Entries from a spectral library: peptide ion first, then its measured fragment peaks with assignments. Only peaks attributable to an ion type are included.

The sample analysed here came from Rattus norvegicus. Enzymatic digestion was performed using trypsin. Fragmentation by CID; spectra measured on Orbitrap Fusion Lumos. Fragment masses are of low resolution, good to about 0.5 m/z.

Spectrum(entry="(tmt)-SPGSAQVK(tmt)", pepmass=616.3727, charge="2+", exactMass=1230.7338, msms=[(289.2,143,"a1"),(317.2,385,"b1"),(376.3,236,"y1"),(458.3,253,"y2-17 or y7^2"),(475.3,121,"y2"),(530.3,27,"a4"),(540.2,29,"b4-18"),(558.2,58,"b4"),(601.4,149,"a5"),(603.4,103,"y3"),(607.5,472,"precursor-18^2"),(629.3,33,"b5"),(674.4,60,"y4"),(757.4,127,"b6"),(761.4,52,"y5"),(818.5,78,"y6"),(856.5,120,"b7"),(915.6,999,"y7"),(916.5,82,"y7+i")])
How sure: confident, 99%

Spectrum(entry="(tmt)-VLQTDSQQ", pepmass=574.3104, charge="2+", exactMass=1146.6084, msms=[(258.1,61,"y2-17"),(275.2,36,"y2"),(329.3,84,"b1"),(345.2,232,"y3-17"),(362.1,83,"y3"),(442.3,174,"b2"),(477.3,39,"y4"),(565.3,984,"precursor-18^2"),(570.4,66,"b3"),(671.4,113,"b4"),(688.3,36,"y6-18"),(706.3,83,"y6"),(786.4,250,"b5"),(802.4,64,"y7-17"),(819.4,68,"y7"),(845.5,129,"a6"),(873.4,240,"b6"),(973.5,87,"a7"),(983.5,129,"b7-18"),(1001.6,999,"b7"),(1002.5,86,"b7+i")])
How sure: confident, 99%